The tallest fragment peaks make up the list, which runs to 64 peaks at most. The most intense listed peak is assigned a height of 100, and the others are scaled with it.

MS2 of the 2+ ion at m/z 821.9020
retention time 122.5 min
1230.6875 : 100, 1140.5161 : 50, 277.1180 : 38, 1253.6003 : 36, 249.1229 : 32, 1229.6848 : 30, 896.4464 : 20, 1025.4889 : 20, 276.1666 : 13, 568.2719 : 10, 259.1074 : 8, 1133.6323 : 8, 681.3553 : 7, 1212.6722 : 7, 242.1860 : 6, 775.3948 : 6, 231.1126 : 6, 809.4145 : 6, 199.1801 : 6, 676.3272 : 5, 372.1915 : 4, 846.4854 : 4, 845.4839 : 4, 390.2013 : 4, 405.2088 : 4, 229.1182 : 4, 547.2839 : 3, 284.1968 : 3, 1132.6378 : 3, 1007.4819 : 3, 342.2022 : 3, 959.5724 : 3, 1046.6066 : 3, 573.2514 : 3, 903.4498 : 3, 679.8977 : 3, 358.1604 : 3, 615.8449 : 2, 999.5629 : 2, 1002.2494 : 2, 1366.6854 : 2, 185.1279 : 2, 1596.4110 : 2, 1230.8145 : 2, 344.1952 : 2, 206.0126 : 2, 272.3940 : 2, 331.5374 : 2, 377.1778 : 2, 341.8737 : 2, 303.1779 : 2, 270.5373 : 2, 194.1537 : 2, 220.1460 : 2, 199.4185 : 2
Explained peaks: 276.1666: y2, 405.2088: y3, 568.2719: y4, 681.3553: y5, 809.4145: y6, 896.4464: y7, 1025.4889: y8, 1140.5161: y9, 1253.6003: y10, 1366.6854: y11, 277.1180: b2, 390.2013: b3, 1007.4819: y8-H2O, 259.1074: b2-H2O, 372.1915: b3-H2O, 249.1229: a2, 229.1182: int(ID), 342.2022: int(IID), 358.1604: int(IDE)
Proposed sequence: EFIIDESQIYETR
Reliability: 99%
PTMs: none
Formula: C73H111N17O26
Error: +0.5 ppm
Share of listed intensity explained: 52%
Cleavages seen: 10 of 12
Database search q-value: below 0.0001
Source protein: Indole-3-glycerol phosphate synthase (trpC, Q8KBW1)
Species: Chlorobaculum tepidum

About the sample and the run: Sampled organism(s): Chlorobaculum tepidum TLS. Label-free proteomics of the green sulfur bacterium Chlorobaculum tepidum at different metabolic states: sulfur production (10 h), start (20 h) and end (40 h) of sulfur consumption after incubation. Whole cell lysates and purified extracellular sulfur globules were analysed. Sample conditions: material: whole cell lysate; time: 40 hours post incubation. The sample was digested using trypsin. Precursor fragmentation: HCD.